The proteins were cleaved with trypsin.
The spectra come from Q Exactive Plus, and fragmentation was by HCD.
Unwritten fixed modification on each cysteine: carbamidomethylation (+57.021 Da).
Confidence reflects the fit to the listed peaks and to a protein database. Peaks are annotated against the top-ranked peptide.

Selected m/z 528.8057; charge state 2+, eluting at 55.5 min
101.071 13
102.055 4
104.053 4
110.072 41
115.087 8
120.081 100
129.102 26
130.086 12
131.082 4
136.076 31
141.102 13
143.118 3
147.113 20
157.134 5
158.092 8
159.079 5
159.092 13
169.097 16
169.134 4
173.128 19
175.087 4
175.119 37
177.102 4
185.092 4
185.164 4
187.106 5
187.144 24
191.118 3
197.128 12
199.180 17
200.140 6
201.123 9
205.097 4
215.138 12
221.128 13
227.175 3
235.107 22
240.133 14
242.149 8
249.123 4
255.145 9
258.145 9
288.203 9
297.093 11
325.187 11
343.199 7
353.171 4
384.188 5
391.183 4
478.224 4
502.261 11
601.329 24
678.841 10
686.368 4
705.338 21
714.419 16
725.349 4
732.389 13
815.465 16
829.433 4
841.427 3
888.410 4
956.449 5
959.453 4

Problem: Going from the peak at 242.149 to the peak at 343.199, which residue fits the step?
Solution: Between the peaks lies a gap of 101.050, matching threonine (T), for which the residue mass is 101.048.

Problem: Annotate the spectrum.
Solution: {"175.119": "y1 +R", "502.261": "y4 +TPE", "601.329": "y5 +V", "714.419": "y6 +I", "815.465": "y7 +T", "242.149": "b3 +AGL", "343.199": "b4 +T", "158.092": "y1-NH3", "384.188": "y3-NH3", "325.187": "b4-H2O", "101.071": "a2", "102.055": "E immonium"}

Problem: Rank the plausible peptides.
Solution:
* AGLTIVTPER, 99%

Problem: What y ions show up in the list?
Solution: y1, y4, y5, y6 and y7.

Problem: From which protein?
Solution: Arf-GAP with dual PH domain-containing protein 2 (ADAP2, Q9NPF8), residues 328 to 337.